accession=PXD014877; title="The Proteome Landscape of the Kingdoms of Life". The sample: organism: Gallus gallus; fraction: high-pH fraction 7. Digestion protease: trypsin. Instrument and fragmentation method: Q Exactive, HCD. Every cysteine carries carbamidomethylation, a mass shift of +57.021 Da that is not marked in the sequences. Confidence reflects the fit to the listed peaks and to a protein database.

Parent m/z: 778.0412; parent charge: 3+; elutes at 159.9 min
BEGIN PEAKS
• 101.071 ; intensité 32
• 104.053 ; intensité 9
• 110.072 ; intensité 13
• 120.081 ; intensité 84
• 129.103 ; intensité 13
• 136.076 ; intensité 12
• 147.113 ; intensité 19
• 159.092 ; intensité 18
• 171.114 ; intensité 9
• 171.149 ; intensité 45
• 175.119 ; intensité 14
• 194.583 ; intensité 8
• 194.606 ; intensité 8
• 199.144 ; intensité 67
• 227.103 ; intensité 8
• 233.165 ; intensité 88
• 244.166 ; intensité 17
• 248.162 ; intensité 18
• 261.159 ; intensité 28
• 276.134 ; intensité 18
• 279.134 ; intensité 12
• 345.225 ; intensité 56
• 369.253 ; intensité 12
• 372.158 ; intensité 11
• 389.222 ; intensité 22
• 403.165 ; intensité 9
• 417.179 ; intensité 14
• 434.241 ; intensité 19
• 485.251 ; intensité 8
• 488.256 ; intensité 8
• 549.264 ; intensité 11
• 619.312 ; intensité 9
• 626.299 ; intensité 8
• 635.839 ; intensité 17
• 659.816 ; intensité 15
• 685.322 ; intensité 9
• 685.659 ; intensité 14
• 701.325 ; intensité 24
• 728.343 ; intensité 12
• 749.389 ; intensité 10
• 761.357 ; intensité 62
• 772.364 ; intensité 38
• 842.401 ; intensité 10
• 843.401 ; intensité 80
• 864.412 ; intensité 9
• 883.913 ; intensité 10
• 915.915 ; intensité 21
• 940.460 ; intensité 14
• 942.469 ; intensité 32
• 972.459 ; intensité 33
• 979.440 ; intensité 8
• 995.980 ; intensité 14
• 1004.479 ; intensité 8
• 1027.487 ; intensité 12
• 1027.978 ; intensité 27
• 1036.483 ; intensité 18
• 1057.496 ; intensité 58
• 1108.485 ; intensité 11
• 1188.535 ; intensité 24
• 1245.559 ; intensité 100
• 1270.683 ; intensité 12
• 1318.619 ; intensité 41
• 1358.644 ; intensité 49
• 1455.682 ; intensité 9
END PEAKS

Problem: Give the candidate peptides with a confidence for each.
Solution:
1. LFQLM[Oxidation]VEHPLEDDTVDWTK (confident, 99%)

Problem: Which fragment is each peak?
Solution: 233.165 -> a2, 120.081 -> immonium F, 1318.619 -> y11, 772.364 -> prec-NH3+++, 972.459 -> y16++, 101.071 -> immonium Q, 261.159 -> b2, 1027.978 -> y17-NH3++, 389.222 -> b3, 915.915 -> y15++, 434.241 -> y3, 147.113 -> y1, 248.162 -> y2, 276.134 -> internal FQ, 1036.483 -> y17++, 159.092 -> immonium W, 659.816 -> y11++, 940.460 -> y16-CH4SO++, 110.072 -> immonium H, 129.103 -> y1-H2O, 1027.487 -> y17-H2O++, 728.343 -> y12++, 549.264 -> y4, 1108.485 -> y9, 842.401 -> y14++, 883.913 -> b15-NH3++, 749.389 -> y6, 104.053 -> immonium M, 864.412 -> y7, 403.165 -> internal DWT, 1455.682 -> y12, 979.440 -> y8, 488.256 -> internal QLM[Oxidation]V
Likely also present: VVIGMDVAASEFYR, charge 2, m/z 778.89; its peaks: 175.119 -> y1, 199.144 -> b2, 369.253 -> b4, 485.251 -> y3, 701.325 -> y5, 843.401 -> y7, 942.469 -> y8, 1057.496 -> y9, 1188.535 -> y10, 1245.559 -> y11, 1358.644 -> y12